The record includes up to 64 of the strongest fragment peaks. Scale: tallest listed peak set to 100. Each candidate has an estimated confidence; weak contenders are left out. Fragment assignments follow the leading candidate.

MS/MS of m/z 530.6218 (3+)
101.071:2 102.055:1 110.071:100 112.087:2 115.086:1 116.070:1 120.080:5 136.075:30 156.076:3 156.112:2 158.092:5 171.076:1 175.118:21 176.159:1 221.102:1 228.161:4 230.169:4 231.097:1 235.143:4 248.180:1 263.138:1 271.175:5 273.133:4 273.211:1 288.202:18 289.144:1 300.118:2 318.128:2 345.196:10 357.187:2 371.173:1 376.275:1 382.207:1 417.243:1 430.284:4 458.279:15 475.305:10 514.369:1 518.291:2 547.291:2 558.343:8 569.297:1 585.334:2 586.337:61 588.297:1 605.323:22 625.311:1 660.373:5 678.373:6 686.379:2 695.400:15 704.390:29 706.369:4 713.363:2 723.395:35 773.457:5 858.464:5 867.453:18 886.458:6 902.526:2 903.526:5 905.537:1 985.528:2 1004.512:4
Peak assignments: 101.07 = imm. Q | 102.06 = imm. E | 110.07 = imm. H | 112.09 = imm. R-NH3 | 136.08 = imm. Y | 158.09 = y1-NH3 | 175.12 = y1 | 230.17 = tag ion | 231.10 = TE internal | 235.14 = YV-CO internal | 263.14 = YV internal | 271.18 = y2-NH3 | 288.20 = y2 | 300.12 = STE-H2O internal | 318.13 = STE internal | 345.20 = b1 | 417.24 = y3 | 430.28 = a2 | 458.28 = b2 | 518.29 = y4 | 558.34 = a3 | 586.34 = b3 | 588.30 = y5-NH3 | 605.32 = y5 | 686.38 = y6-H2O | 695.40 = a4 | 704.39 = y6 | 706.37 = b4-NH3 | 723.40 = b4 | 858.46 = a5 | 867.45 = y7 | 886.46 = b5 | 985.53 = b6 | 1004.51 = y8
Interpretation: (+229.16)-DLQHYVSTELR
ID confidence: firm
PTMs: a TMT 6/10/11-plex tag on the N-terminus
Elemental formula: C67[13C]4H113N18[15N]O22
Error: +1.5 ppm
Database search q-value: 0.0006
From protein: Serine/threonine-protein kinase TOR (NEMVEDRAFT_v1g162805, A7RU99)
Neutral mass: 1588.844 Da

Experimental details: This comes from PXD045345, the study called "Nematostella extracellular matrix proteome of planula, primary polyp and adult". organism=Nematostella vectensis. Conditions of this sample: material: decellularized mesoglea (extracellular matrix). The digest was prepared with trypsin. Spectrometer: Q Exactive.